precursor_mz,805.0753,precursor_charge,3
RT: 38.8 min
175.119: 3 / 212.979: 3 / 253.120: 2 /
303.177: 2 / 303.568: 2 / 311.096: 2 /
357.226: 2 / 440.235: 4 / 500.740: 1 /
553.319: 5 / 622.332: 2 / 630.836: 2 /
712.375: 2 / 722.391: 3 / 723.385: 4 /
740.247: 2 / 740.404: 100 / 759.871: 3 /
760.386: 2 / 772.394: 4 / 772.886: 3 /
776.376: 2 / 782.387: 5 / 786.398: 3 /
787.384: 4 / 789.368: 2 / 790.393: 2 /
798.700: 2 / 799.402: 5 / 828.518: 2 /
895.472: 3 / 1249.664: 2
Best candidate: SIRPFKVETSDEEINDLHQR
Match confidence: 0.90
Modifications: none
Chemical formula: C103H165N31O36
Theoretical neutral mass: 2412.2034 Da
Bond coverage: 8 of 19
Source protein: Epoxide hydrolase 1 (EPHX1, A0A3Q1M9R4)
Protein positions: 106-125
Precursor neutral mass: 2412.204 Da
Peak annotations:
  175.119 y1
  303.177 y2
  357.226 b3
  440.235 y3
  553.319 y4
  630.836 b11++
  759.871 b13++
  782.387 y6
  799.402 precursor-NH3+++
  895.472 y7

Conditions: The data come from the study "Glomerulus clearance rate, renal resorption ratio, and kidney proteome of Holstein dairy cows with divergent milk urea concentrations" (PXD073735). Organism of origin: Bos taurus. Recorded for this sample: strain: German Holstein; material: kidney cortex and medulla; medium: total mixed ration, 15% crude protein. Proteolytic enzyme: trypsin. Instrument = Q Exactive HF.